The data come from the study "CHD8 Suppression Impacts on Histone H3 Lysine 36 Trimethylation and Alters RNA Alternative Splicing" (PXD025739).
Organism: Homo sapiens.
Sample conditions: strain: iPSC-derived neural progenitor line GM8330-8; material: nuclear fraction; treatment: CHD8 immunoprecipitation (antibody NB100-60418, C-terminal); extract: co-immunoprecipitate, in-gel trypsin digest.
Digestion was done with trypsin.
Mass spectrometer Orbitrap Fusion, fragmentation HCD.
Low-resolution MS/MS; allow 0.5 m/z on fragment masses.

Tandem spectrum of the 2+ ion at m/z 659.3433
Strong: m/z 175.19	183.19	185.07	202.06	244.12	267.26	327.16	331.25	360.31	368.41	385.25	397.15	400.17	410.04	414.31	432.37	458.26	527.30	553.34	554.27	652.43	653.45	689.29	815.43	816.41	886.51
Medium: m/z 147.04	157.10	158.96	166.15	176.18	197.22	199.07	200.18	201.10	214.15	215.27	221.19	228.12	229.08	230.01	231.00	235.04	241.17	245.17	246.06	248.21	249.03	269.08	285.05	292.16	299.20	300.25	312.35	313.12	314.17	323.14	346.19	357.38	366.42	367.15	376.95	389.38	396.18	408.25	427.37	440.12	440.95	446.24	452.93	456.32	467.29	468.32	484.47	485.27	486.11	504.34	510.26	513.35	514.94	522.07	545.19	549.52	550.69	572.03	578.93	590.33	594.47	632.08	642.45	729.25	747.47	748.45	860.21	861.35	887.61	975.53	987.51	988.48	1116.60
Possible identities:
  SNQ(deam)TAYVPAPLR | confident
Molecular formula: C58H92N16O19
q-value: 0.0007
Protein: LIM and calponin homology domains-containing protein 1 (LIMCH1, Q9UPQ0)
Protein positions: 274-285
Measured neutral mass: 1316.672 Da
Residues whose order the peaks leave open: S1-N2, P10-L11
Assigned peaks: 553.34: y5, 815.43: y7, 202.06: b2, 554.27: y5+i, 652.43: y6, 185.07: b2-NH3, 816.41: y7+i, 175.19: y1, 385.25: y3, 331.25: b3, 886.51: y8, 313.12: b3-H2O, 456.32: y4, 157.10: y1-H2O, 987.51: y9, 1116.60: y10